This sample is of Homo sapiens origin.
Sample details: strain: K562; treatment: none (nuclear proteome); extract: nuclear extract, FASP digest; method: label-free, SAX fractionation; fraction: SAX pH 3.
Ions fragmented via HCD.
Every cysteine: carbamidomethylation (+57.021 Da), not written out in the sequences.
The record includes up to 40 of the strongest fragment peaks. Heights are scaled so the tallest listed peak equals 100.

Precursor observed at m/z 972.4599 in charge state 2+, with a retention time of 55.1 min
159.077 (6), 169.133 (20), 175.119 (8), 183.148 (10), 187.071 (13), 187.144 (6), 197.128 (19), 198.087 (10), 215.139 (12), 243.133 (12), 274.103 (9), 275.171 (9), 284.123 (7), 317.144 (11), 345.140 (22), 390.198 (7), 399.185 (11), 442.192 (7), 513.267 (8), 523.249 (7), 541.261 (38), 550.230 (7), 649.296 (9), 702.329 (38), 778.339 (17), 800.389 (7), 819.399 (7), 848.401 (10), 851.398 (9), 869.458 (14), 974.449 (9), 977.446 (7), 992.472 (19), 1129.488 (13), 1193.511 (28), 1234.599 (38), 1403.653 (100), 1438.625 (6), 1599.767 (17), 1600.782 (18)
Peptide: ASGEPVPISEESEELDQK, probability 0.99
Mods: none
Formula: C81H130N20O35
Share of listed intensity explained: 71%
Bonds covered: 9 of 17
From protein: Chromodomain-helicase-DNA-binding protein 1 (CHD1, O14646)
Residues: 1395-1412
Taxon: Homo sapiens
Precursor neutral mass: 1942.905 Da
Fragment annotation: 159.08 (b2) | 169.13 (int(PV-CO)) | 187.07 (int(GE)) | 197.13 (int(PV)) | 198.09 (b3-H2O) | 215.14 (int(EL-CO)) | 243.13 (int(EL)) | 274.10 (int(SGE)) | 275.17 (y2) | 284.12 (int(GEP)) | 317.14 (a4) | 345.14 (b4) | 390.20 (y3) | 442.19 (b5) | 513.27 (a6) | 523.25 (b6-H2O) | 541.26 (b6) | 702.33 (y12++) | 800.39 (y14++) | 848.40 (y7) | 977.45 (y8) | 1193.51 (y10) | 1403.65 (y12) | 1599.77 (y14) | 1600.78 (y14 13C)